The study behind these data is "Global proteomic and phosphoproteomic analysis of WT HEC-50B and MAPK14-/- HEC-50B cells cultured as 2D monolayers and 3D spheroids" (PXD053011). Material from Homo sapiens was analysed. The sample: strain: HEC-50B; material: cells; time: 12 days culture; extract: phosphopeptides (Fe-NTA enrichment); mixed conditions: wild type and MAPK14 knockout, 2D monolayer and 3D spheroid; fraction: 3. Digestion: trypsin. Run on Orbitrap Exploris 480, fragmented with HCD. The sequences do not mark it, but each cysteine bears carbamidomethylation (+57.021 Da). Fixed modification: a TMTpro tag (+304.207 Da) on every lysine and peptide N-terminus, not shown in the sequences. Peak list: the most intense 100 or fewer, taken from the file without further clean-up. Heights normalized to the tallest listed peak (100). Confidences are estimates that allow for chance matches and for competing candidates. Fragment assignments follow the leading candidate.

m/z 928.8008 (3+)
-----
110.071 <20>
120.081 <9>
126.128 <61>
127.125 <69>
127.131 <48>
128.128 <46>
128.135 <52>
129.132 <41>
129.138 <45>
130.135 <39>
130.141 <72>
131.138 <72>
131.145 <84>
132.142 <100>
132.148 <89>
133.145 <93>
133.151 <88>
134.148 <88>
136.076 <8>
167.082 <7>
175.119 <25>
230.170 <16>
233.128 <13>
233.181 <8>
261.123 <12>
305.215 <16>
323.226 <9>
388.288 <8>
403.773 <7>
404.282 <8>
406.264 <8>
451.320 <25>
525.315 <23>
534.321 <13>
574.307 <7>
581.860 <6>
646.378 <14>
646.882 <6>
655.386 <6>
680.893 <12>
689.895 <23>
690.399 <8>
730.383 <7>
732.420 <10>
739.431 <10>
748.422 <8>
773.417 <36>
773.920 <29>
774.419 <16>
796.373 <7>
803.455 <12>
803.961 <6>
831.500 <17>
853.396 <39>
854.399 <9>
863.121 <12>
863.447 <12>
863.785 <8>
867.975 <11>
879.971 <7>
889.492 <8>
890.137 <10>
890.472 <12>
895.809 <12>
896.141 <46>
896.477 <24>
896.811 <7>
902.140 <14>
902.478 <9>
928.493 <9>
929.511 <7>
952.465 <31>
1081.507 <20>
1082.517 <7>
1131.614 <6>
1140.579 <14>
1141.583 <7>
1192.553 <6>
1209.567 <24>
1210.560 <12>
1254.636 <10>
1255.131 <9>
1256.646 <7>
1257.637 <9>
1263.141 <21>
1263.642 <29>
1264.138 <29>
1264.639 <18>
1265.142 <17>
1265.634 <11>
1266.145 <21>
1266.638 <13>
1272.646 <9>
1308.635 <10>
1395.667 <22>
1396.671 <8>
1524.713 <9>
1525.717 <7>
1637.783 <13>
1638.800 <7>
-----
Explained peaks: reporter at 126.128, reporter at 127.125, reporter at 127.131, reporter at 128.128, reporter at 128.135, reporter at 129.132, reporter at 129.138, reporter at 130.135, reporter at 130.141, reporter at 131.138, reporter at 131.145, reporter at 132.142, reporter at 132.148, reporter at 133.145, reporter at 133.151, reporter at 134.148, immonium Y at 136.076, y1 at 175.119, cleaved tag at 305.215, b2-H3PO4++ at 403.773, b4-H3PO4++ at 525.315, b4++ at 574.307, b5-H3PO4++ at 581.860, b6-H3PO4++ at 646.378, b6-H3PO4++ isotope at 646.882, b7-H3PO4++ at 689.895, b7-H3PO4++ isotope at 690.399, b8-H3PO4++ at 739.431, y6 at 796.373, b9-H3PO4++ at 803.455, b9-H3PO4++ isotope at 803.961, y7 at 853.396, y7 isotope at 854.399, b10-H3PO4++ at 867.975, precursor-H3PO4+++ at 896.141, precursor-H3PO4+++ isotope at 896.477, precursor-H3PO4+++ 2nd isotope at 896.811, y8 at 952.465, y9 at 1081.507, y9 isotope at 1082.517, y10-NH3 at 1192.553, y10 at 1209.567, y10 isotope at 1210.560, y11 at 1308.635, y12 at 1395.667, y12 isotope at 1396.671, y13 at 1524.713, y13 isotope at 1525.717, y14 at 1637.783, y14 isotope at 1638.800
Suggested sequence: KS(+79.97)QDLESVQEVGGSYWQR, almost certain
Formula: C106[13C]14H189N28[15N]4O41P
Theoretical neutral mass: 2783.3777 Da
Precursor error: +1.0 ppm
Intensity explained: 71%
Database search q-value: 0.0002
Residues whose order the peaks leave open: K1-D4, G13-Q17